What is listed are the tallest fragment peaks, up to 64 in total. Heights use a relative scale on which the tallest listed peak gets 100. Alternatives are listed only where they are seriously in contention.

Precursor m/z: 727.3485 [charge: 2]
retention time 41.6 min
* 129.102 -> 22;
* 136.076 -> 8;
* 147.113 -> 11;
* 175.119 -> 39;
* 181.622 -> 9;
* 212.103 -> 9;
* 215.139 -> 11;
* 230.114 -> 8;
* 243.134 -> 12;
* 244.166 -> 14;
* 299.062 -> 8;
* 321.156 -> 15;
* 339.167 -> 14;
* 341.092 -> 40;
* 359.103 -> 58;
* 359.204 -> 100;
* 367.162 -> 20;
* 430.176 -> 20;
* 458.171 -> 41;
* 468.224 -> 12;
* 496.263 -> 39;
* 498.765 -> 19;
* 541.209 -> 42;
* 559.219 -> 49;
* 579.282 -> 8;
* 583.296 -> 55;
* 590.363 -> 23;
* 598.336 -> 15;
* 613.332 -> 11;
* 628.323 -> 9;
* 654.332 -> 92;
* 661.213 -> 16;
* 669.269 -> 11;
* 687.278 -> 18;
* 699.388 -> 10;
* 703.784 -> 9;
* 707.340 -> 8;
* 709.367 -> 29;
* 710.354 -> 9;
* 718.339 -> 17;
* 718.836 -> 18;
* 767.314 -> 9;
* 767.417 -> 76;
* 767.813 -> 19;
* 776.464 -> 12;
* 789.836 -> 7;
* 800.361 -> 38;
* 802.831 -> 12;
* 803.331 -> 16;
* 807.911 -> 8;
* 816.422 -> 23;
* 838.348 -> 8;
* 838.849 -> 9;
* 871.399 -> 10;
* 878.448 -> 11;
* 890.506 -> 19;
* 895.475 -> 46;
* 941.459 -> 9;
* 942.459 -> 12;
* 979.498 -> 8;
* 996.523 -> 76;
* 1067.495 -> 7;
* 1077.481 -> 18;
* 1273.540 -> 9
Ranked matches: {"[-17.0265]-QSC[+57.0215]VTQLASHPSR": 0.99}
Precursor mass error: +3.1 ppm | Intensity explained: 66% | Bond coverage: 9 of 12 | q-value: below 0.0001 | Measured neutral mass: 1452.682 Da | Residues the ladder does not order: Q1-C3, P11-S12
What each peak is:
y1	175.119
TQ-H2O internal	212.103
TQ internal	230.114
b3-H2O	341.092
b3	359.103
y3	359.204
a4	430.176
b4	458.171
y4	496.263
y9²⁺	498.765
b5-H2O	541.209
b5	559.219
y5	583.296
y6	654.332
b6-H2O	669.269
b6	687.278
precursor-H2O²⁺	718.339
precursor-NH3²⁺	718.836
y7	767.417
b7	800.361
b8	871.399
y8-NH3	878.448
y8	895.475
y9-NH3	979.498
y9	996.523
b10-H2O	1077.481

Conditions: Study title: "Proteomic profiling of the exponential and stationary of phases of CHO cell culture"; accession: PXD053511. Sample organism: Cricetulus griseus. Experimental condition: strain: CHO-K1GS (non-antibody producing); material: cell pellet; medium: CD FortiCHO with 4 mM L-glutamine; treatment: cycloheximide before harvest; dose: 100 µg/ml for 5 min; time: 96 h (exponential phase). Digestion of the proteins employed trypsin. Spectra from Orbitrap Eclipse, fragmentation method HCD.